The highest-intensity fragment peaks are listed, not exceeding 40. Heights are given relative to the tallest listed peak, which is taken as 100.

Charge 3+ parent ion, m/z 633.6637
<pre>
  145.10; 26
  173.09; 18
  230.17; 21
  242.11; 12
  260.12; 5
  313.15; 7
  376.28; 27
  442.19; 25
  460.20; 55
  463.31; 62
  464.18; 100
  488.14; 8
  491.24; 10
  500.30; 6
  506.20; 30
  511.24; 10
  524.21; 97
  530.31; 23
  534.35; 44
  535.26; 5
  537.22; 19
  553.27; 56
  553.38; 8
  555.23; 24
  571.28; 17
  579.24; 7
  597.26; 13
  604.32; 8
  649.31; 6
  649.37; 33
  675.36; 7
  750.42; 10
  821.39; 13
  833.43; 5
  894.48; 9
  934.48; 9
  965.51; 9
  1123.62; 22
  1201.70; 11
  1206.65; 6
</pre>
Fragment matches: {"y1": 376.28, "y2": 463.31, "y3": 534.35, "y4": 649.37, "y5": 750.42, "y7": 894.48, "y8": 965.51, "y11": 1206.65, "b2": 173.09, "b3": 260.12, "b9": 821.39, "b10": 934.48, "b3-H2O": 242.11, "b4-H2O": 313.15, "a2": 145.10, "int PQHGA": 491.24, "int PQHGAL": 604.32, "tag ion": 230.17}
Best match: TASAPQHGALAGSTDASK[TMT6plex], almost certain, 99%
Calculated monoisotopic mass: 1897.9697 Da; Precursor mass error: -0.2 ppm; Matched intensity: 37%; Residues whose order the peaks leave open: T1-A2, A4-H7, G8-A9, G12-S13

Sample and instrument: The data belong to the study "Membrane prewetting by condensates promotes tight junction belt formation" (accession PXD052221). The sample was obtained from Canis lupus familiaris. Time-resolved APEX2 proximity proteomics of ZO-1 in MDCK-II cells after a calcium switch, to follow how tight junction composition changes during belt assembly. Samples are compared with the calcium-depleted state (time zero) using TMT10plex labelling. Recorded for this sample: strain: MDCK-II. Protein digestion was performed with trypsin. MS used: Orbitrap Fusion Lumos.